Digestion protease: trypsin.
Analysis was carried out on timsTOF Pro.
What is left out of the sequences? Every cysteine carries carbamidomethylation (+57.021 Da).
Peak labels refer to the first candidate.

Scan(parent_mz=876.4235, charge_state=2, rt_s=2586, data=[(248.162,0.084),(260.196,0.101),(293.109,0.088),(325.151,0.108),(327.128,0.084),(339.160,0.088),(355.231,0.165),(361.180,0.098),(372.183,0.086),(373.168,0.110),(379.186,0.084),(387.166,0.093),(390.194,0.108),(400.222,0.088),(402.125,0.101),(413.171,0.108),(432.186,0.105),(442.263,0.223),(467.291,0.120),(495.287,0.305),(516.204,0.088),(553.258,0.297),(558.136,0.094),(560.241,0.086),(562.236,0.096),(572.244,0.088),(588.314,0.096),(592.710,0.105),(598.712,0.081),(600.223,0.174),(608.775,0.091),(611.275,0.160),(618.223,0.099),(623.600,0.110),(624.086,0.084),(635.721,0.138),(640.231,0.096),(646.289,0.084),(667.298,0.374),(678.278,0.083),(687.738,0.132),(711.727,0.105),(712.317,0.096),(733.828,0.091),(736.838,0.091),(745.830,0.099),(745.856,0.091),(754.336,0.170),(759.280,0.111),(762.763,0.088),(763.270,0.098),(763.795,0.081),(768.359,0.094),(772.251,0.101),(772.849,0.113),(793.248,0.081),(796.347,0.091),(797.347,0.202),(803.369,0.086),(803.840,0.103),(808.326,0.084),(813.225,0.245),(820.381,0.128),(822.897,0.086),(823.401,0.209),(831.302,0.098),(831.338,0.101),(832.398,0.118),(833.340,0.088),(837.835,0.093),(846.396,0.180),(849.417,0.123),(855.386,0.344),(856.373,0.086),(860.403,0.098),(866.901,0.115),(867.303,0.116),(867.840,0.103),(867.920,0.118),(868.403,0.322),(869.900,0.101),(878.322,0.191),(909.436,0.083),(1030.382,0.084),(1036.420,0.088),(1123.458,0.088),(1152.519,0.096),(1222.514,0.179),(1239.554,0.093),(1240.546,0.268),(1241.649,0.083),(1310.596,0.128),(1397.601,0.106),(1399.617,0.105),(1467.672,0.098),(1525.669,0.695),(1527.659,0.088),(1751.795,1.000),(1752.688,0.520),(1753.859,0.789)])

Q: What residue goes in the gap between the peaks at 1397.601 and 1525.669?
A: The two peaks differ by 128.068; this matches glutamine (Q), residue mass 128.059.

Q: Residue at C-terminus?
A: Lysine, K.

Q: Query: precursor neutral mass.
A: 1750.832 Da, obtained as 2 × (m/z − 1.00728).

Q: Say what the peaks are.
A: [(390.194, "y3"), (553.258, "y4"), (667.298, "y5"), (796.347, "y6"), (909.436, "y7"), (1239.554, "y10"), (1310.596, "y11"), (1397.601, "y12"), (1525.669, "y13"), (355.231, "b3"), (442.263, "b4"), (372.183, "y3-H2O"), (373.168, "y3-NH3"), (1222.514, "y10-NH3"), (611.275, "y10-H2O(2+)"), (754.336, "y13-H2O(2+)"), (495.287, "b5-H2O"), (867.920, "parent-NH3(2+)")]

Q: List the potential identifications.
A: LIQSATNDLENYDQK
Conf.: confident, 99%

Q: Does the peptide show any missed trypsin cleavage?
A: No site was missed.

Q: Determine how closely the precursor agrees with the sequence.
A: Calculated m/z 876.4260 implies an error of -2.8 ppm.